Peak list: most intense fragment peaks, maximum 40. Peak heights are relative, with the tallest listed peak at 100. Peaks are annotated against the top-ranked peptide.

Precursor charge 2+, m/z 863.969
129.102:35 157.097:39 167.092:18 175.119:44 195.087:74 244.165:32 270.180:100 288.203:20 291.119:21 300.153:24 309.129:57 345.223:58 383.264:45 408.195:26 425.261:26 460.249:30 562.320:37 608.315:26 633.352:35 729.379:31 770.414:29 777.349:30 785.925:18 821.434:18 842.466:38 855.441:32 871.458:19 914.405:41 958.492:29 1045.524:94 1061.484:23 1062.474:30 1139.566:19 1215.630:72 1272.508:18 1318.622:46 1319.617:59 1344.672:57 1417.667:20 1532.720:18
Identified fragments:
mz,ion
175.12,y1
288.20,y2
425.26,y3
562.32,y4
633.35,y5
770.41,y6
871.46,y7
958.49,y8
1045.52,y9
1215.63,y11
608.32,y11++
1344.67,y12
729.38,y13++
785.93,y14++
157.10,b1
270.18,b2
383.26,b3
129.10,a1
300.15,int(LEG)
Sequence: (carb)-LLLEGISSTHAHHLR (0.99)
Modifications: carbamylation on the N-terminus
Molecular formula: C75H123N25O22
Observed mass: 1725.923 Da

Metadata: The sample under study is from Homo sapiens. Experimental condition: run type: fraction series; strain: HEK293; material: cells; dose: 1 mg peptide; fraction: 04. The digesting enzyme was trypsin. For these spectra the fragmentation method was HCD.